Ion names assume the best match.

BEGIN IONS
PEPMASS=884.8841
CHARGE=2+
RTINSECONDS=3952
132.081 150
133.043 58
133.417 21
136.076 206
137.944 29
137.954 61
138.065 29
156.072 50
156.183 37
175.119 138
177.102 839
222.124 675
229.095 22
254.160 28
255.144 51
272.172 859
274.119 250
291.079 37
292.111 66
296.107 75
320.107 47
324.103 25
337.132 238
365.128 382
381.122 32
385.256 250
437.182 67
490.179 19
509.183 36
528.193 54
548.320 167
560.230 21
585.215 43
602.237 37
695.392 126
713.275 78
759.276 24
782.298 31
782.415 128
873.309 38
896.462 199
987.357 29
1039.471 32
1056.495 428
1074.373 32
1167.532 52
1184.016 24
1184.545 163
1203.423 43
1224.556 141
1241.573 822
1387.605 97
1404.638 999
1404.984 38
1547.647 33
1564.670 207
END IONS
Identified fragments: {"175.119": "y1", "272.172": "y2", "385.256": "y3", "548.320": "y4", "695.392": "y5", "782.415": "y6", "896.462": "y7", "1056.495": "y8", "1184.545": "y9", "1241.573": "y10", "1404.638": "y11", "1564.670": "y12", "365.128": "b2", "528.193": "b3", "585.215": "b4", "713.275": "b5", "873.309": "b6", "987.357": "b7", "1074.373": "b8", "254.160": "y2-H2O", "255.144": "y2-NH3", "1039.471": "y8-NH3", "1167.532": "y9-NH3", "1224.556": "y10-NH3", "1387.605": "y11-NH3", "1547.647": "y12-NH3", "1203.423": "b9-H2O", "177.102": "a1", "337.132": "a2", "296.107": "C(cam)Y-CO internal", "324.103": "C(cam)Y internal", "381.122": "C(cam)YG internal", "509.183": "C(cam)YGQ internal", "133.043": "immonium C(cam)", "136.076": "immonium Y"}
Peptide call: (cam)-FC(cam)YGQC(cam)NSFYIPR
Match confidence: 85%
Modified residues: carbamidomethylation on the N-terminus, carbamidomethylation on C2 and carbamidomethylation on C6
Elemental formula: C79H109N21O22S2
Bonds covered: 12 of 12
Precursor neutral mass: 1767.754 Da
Stretches of unproven order: none

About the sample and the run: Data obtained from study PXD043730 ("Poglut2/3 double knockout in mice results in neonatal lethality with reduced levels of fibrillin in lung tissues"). Derived from Mus musculus. Digestion was done with trypsin. For these measurements the instrument was Q Exactive and fragmentation was done by HCD.